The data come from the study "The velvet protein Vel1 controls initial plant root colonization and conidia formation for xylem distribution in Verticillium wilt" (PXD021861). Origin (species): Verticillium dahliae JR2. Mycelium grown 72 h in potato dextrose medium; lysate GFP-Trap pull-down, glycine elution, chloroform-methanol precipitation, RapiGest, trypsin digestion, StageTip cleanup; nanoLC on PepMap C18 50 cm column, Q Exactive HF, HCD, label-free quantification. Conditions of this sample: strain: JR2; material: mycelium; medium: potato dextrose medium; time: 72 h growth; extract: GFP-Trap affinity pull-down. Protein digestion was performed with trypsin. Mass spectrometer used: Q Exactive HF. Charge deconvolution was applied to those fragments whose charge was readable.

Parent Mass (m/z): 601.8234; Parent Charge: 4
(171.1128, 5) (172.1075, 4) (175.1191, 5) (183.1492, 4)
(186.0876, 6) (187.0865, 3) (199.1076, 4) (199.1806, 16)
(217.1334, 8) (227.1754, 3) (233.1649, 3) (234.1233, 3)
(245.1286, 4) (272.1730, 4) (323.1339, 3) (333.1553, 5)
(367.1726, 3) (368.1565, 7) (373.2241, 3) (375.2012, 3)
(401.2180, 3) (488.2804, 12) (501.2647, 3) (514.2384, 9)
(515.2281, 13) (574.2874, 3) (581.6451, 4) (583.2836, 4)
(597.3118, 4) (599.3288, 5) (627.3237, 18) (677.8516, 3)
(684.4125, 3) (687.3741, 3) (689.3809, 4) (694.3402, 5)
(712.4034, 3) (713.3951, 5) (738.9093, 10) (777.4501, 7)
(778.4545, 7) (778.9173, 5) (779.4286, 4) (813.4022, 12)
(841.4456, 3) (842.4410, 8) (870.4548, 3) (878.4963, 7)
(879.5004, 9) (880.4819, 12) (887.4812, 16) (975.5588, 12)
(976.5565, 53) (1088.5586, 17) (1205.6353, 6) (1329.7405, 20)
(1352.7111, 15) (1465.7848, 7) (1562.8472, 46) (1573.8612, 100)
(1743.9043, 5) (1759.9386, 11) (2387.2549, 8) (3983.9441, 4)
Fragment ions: y1 +R (175.1191), y2 +P (272.1730), y6 (689.3809), y8 +PT (887.4812), y9^2+ +N (501.2647), y10 +S (1088.5586), y11^3+ +L (401.2180), y12 +K (1329.7405), y13^2+ +F (738.9093), y14 +P (1573.8612), y15 +W (1759.9386), y15^2+ (880.4819), y8-NH3 (870.4548), y14-NH3^2+ (778.9173), b4-H2O (367.1726), b4-NH3 (368.1565), b5-H2O (514.2384), b5-NH3 (515.2281), b6-H2O (627.3237), b7-H2O (813.4022), a2 (172.1075), p-H2O^4+ (597.3118), int(PT-CO) (171.1128), int(AN) (186.0876), int(PT) (199.1076), int(PF-CO) (217.1334), int(PF) (245.1286), int(ANF) (333.1553), int(PFK) (373.2241), int(NFL) (375.2012)
First choice: QAANFLWPFKLSNPTGGFRPR, 0.99
Mods: none
Elemental formula: C113H166N32O27
Mass error: +1.9 ppm
Explained intensity: 53%
Observed mass: 2403.264 Da
Residues whose order the peaks leave open: Q1-L6, P14-T15, G16-R19